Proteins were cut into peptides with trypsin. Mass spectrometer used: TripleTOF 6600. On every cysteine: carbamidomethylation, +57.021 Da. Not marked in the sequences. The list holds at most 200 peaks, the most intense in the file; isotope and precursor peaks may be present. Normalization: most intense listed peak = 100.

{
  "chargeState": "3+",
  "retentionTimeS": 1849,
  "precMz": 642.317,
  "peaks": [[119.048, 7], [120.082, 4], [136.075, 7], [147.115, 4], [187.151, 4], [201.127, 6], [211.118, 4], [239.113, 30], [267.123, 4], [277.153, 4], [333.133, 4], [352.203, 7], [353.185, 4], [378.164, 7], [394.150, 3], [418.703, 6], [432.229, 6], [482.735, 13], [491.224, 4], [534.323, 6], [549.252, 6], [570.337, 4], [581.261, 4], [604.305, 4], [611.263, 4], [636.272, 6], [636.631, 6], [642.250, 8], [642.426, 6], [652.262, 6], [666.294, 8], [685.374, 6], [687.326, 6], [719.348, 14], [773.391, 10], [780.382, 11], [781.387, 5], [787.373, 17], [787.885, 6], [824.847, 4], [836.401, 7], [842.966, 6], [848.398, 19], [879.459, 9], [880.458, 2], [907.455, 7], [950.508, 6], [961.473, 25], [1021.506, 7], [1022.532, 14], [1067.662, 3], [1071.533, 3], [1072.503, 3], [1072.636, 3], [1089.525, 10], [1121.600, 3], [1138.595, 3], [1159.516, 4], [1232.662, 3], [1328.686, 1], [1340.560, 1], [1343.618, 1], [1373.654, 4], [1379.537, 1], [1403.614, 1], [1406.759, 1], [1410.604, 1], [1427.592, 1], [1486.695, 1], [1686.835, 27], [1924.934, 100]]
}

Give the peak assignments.
y4 (549.25) | y6 +GL (719.35) | y7 +E (848.40) | y8 +I (961.47) | y9 +Q (1089.53) | y11 +FH (1373.65) | y11(2+) (687.33) | y13(2+) +AE (787.37) | y14 +L (1686.84) | b2 +TH (239.11) | b3 +L (352.20) | b7 (836.40) | b7(2+) (418.70) | b8(2+) +Q (482.74) | y9-18 (1071.53) | y9-17 (1072.50) | a2 (211.12) | precursor-17(3+) (636.63) | precursor (1924.93) | Imm-F (120.08)

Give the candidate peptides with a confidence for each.
THLAEFHQIEGLVCDR (confidence 0.99)